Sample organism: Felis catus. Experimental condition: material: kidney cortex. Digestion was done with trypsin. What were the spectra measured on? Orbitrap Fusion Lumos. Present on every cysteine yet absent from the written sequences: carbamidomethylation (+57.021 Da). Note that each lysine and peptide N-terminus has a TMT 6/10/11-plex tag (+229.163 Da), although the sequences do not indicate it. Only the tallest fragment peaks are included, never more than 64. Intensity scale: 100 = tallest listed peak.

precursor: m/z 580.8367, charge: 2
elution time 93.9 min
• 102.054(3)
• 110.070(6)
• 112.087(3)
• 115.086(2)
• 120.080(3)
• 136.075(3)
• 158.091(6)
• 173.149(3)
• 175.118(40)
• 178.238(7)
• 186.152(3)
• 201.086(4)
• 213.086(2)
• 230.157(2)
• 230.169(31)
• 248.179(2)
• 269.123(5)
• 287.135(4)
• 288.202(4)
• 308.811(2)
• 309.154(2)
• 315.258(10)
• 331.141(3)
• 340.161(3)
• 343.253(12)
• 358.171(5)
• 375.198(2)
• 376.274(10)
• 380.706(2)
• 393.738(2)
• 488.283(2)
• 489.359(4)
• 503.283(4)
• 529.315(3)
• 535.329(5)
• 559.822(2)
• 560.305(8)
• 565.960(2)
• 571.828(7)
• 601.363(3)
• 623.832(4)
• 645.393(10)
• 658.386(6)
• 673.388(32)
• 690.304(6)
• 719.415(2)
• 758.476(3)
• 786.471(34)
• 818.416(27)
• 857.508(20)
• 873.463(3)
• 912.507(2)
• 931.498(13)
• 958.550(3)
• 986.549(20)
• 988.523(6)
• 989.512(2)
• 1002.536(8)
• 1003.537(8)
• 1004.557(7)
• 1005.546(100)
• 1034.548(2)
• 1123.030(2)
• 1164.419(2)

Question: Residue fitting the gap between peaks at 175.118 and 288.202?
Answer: Here the gap is 113.084, a match for leucine or isoleucine (L/I) with its residue mass of 113.084.

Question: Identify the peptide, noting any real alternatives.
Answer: LCGIEAIR
Confidence: 0.99
Not ruled out: none found

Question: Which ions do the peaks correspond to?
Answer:
175.12: y1
288.20: y2
488.28: y4
601.36: y5
658.39: y6
818.42: y7
343.25: b1
503.28: b2
560.31: b3
673.39: b4
873.46: b6
986.55: b7
158.09: y1-NH3
315.26: a1
645.39: a4
958.55: a7
571.83: precursor-H2O^2+
331.14: internal CGI
102.05: E immonium
112.09: R-NH3 immonium
230.17: whole tag

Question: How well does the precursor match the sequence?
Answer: By calculation the m/z is 580.8366, which means an error of +0.2 ppm.